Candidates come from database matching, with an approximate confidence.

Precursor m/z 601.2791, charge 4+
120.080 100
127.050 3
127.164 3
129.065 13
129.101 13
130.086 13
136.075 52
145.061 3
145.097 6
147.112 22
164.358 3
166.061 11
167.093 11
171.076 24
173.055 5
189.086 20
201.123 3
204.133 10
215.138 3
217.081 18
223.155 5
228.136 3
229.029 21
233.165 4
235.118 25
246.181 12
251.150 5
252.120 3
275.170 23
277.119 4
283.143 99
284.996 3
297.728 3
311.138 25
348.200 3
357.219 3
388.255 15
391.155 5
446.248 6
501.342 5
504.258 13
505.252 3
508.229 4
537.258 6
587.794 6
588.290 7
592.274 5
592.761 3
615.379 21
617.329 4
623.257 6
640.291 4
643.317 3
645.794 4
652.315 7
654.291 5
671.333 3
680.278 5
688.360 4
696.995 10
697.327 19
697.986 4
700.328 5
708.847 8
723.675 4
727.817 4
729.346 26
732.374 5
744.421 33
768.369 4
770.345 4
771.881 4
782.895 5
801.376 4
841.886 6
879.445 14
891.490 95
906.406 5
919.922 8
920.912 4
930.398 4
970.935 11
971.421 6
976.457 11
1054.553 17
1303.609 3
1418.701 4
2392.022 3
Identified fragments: [(120.08, "immonium F"), (129.10, "y1-H2O"), (130.09, "y1-NH3"), (147.11, "y1"), (189.09, "a2"), (217.08, "b2"), (246.18, "y2"), (348.20, "internal-PHL"), (357.22, "y3-H2O"), (504.26, "y4"), (508.23, "internal-PHLC[Carbamidomethyl]"), (537.26, "y8++"), (587.79, "y9++"), (623.26, "internal-PHLC[Carbamidomethyl]D"), (643.32, "y10-H2O++"), (652.32, "y10++"), (697.00, "y16+++"), (697.33, "y16+++ 13C"), (700.33, "y11-NH3++"), (708.85, "y11++"), (729.35, "y17+++"), (732.37, "y6"), (879.45, "y7"), (919.92, "y14++"), (976.46, "y15++"), (1303.61, "y10")]
Sequence: TDPHLC[Carbamidomethyl]DFLETH[Carbamidomethyl]FLDEEVK, 90%
Modified residues: carbamidomethylation on C6 and carbamidomethylation on H12; Error: -1.0 ppm; Explained intensity: 34%; Source protein: Ferritin light chain (FTL, P02792); Organism: Homo sapiens; Precursor neutral mass: 2401.087 Da

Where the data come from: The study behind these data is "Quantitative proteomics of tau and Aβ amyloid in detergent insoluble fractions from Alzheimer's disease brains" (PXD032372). The sample is from Homo sapiens. Conditions of this sample: material: frontal cortex; clinical group: Alzheimer's disease. Cleavage enzyme: trypsin. The mass spectrometer used was Orbitrap Eclipse, with HCD as the fragmentation method.